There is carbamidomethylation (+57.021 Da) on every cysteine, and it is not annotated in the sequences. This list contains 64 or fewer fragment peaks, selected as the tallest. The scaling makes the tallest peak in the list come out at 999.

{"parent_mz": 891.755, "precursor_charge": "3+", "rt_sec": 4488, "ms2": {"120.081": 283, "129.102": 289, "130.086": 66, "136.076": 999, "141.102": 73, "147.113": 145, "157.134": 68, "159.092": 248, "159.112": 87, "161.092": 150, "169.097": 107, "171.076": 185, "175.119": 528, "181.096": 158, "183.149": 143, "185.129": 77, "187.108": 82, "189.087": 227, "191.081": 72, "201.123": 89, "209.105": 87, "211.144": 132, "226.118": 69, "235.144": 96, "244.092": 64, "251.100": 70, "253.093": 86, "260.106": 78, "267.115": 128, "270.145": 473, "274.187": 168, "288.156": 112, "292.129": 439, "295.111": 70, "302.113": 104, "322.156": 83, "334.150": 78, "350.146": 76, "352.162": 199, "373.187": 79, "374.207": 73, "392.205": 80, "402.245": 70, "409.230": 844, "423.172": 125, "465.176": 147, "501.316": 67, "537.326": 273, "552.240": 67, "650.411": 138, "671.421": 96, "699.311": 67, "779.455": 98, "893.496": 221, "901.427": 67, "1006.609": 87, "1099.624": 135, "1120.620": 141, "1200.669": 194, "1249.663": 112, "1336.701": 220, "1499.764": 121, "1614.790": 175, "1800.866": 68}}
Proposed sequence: TSVYQMYWDYSENLNEIKPHR
How sure: high
Lower-ranked matches: none found
Mods: none | Molecular formula: C120H173N31O37S | Share of listed intensity explained: 65% | Bonds covered: 14 of 20 | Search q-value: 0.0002 | Neutral mass: 2672.243 Da | Stretches of unproven order: T1-S2, Y4-Y7, N13-L14, P19-H20
Explained peaks: 136.076 [imm. Y]; 159.092 [imm. W]; 159.112 [internal-SV-28]; 161.092 [a2]; 169.097 [internal-SV-18]; 171.076 [b2-18]; 175.119 [y1]; 187.108 [internal-SV]; 189.087 [b2]; 244.092 [internal-EN]; 260.106 [internal-QM]; 267.115 [internal-MY-28]; 270.145 [b3-18]; 288.156 [b3]; 292.129 [internal-YQ]; 295.111 [internal-MY]; 302.113 [internal-WD]; 392.205 [y3-17]; 409.230 [y3]; 423.172 [internal-YQM]; 465.176 [internal-YWD]; 537.326 [y4]; 650.411 [y5]; 779.455 [y6]; 893.496 [y7]; 1120.620 [y9]; 1249.663 [y10]; 1336.701 [y11]; 1499.764 [y12]; 1614.790 [y13]; 1800.866 [y14]

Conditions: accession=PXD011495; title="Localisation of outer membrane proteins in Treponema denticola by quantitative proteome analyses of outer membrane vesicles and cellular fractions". Sampled organism(s): Treponema denticola ATCC 35405. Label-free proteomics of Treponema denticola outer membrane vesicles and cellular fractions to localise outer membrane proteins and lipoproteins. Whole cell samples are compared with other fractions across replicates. Sample details: strain: ATCC 35405. Digestion protease: trypsin. MS instrument: Q Exactive.